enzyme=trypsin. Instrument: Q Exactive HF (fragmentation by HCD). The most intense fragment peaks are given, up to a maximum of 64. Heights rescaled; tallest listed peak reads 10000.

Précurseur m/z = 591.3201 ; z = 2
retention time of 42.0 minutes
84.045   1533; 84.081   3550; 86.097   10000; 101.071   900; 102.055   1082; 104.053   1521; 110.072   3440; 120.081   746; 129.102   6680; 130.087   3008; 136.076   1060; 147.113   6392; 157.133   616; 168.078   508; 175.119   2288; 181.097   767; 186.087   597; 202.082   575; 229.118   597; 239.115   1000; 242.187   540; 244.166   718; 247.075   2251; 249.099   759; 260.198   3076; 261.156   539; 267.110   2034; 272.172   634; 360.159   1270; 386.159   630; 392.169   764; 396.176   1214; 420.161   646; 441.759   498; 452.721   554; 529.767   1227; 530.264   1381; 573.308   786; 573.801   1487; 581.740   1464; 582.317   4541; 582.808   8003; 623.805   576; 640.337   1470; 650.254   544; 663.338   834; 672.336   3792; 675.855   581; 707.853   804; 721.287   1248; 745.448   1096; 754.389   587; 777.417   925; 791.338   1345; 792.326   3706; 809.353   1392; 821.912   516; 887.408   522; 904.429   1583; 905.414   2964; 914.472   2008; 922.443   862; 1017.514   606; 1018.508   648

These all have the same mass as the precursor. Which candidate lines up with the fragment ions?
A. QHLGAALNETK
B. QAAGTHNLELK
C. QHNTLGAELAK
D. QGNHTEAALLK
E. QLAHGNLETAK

D (QGNHTEAALLK).

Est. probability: 0.99
Peak annotations:
84.045 Imm-E-H2O
84.081 Imm-K-NH3
86.097 Imm-L/I
101.071 a1
102.055 Imm-E
110.072 Imm-H
129.102 y1-H2O
130.087 y1-NH3
147.113 y1
168.078 b2-H2O
186.087 b2
239.115 HT internal
242.187 y2-H2O
260.198 y2
396.176 b8-H2O++
420.161 b4-NH3
441.759 y8++
452.721 b9-H2O++
582.317 precursor-H2O++
582.808 precursor-NH3++
650.254 b6-NH3
721.287 b7-NH3
745.448 y7
791.338 b8-H2O
792.326 b8-NH3
809.353 b8
904.429 b9-H2O
905.414 b9-NH3
922.443 b9
1017.514 b10-H2O
1018.508 b10-NH3